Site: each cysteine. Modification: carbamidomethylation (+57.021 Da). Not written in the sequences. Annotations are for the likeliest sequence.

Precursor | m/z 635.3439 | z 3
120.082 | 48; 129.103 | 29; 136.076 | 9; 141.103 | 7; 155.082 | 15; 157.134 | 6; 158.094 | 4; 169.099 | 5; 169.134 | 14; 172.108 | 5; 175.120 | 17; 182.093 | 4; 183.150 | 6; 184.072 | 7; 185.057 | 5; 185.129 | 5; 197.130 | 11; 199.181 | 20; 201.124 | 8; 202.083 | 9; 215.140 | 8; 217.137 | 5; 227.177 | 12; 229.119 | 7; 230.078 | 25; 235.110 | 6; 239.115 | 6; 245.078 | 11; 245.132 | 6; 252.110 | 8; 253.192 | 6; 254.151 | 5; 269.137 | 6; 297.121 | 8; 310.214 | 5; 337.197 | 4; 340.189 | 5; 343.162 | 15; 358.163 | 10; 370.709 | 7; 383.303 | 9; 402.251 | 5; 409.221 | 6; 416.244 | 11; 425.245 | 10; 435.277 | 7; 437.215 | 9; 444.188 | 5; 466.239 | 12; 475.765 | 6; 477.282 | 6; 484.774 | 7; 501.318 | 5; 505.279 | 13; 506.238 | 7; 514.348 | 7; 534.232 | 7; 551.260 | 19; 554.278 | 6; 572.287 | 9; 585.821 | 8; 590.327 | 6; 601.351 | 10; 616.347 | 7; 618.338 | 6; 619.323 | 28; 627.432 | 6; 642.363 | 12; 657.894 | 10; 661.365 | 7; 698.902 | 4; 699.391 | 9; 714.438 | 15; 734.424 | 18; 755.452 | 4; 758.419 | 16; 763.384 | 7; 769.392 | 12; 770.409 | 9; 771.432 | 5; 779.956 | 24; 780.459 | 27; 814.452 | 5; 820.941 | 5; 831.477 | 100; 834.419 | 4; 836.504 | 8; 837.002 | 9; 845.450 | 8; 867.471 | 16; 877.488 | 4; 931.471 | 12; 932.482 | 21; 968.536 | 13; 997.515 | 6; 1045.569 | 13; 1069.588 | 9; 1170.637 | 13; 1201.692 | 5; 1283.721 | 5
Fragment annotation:
175.120  y1
402.251  y3
501.318  y4
616.347  y5
763.384  y6
834.419  y7
931.471  y8
466.239  y8^2
227.177  b2
755.452  b8
158.094  y1-NH3
867.471  y8-CH4SO
199.181  a2
120.082  imm F
Candidates, best first: {"LIFPGVGAFAPAM(+15.99)DVLNR": 0.90}
Modifications: oxidation on M13 | Elemental formula: C88H138N22O23S | Error: +3.8 ppm | Share of listed intensity explained: 16% | Cleavages seen: 9 of 17

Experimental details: The sample originates from Arabidopsis thaliana. Experimental condition: strain: Col-0; genotype: wild type; material: seedlings (cotyledons); treatment: none (no lincomycin); time: 6 days after sowing; extract: soluble protein fraction. The digesting enzyme was trypsin. For these measurements the instrument was Q Exactive.